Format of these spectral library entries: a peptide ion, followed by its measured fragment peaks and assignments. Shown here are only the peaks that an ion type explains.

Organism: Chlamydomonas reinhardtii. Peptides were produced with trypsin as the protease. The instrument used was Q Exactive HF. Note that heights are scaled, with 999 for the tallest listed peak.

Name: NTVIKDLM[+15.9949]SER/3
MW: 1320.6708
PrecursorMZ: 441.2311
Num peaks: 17
175.1191 332 y1
188.1030 73 a2
216.0976 74 b2
297.1572 73 b3-H2O
315.1653 116 b3
391.1946 340 y3
410.2399 84 b4-H2O
474.2286 204 y4-CH4SO
538.2250 171 y4
587.3121 479 y5-CH4SO
595.3229 125 y10-H2O²⁺
651.3105 165 y5
702.3435 999 y6-CH4SO
766.3394 995 y6
830.4339 652 y7-CH4SO
894.4357 571 y7
1007.5181 512 y8
Conf.: 99%

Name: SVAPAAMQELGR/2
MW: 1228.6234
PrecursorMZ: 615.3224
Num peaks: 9
169.0972 52 b2-H2O
175.1189 126 y1
187.1077 77 b2
258.1444 48 b3
486.7498 153 y9²⁺
602.3188 110 y5
804.4089 999 y7
875.4415 449 y8
972.4949 942 y9
Conf.: 90%